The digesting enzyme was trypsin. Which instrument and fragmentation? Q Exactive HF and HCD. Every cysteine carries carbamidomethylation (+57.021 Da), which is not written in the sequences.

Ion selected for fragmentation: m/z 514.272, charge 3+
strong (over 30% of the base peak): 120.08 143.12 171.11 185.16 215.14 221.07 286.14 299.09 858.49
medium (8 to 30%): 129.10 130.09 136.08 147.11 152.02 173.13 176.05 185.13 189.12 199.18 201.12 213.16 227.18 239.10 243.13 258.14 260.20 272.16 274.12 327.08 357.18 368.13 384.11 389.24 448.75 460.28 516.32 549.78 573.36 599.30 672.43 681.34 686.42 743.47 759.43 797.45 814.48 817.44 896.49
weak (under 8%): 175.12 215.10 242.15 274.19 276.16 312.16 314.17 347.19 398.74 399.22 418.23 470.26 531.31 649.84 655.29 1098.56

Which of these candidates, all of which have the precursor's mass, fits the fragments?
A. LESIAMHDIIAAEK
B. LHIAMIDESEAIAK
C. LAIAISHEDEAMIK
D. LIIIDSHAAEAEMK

The answer is A.

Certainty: high, 99%
Peak labels: 129.10 (y1-H2O); 130.09 (y1-NH3); 147.11 (y1); 215.14 (a2); 243.13 (b2); 258.14 (y2-H2O); 276.16 (y2); 312.16 (b3-H2O); 347.19 (y3); 418.23 (y4); 448.75 (y8^2+); 531.31 (y5); 549.78 (y10^2+); 649.84 (y12^2+); 759.43 (y7); 896.49 (y8); 1098.56 (y10)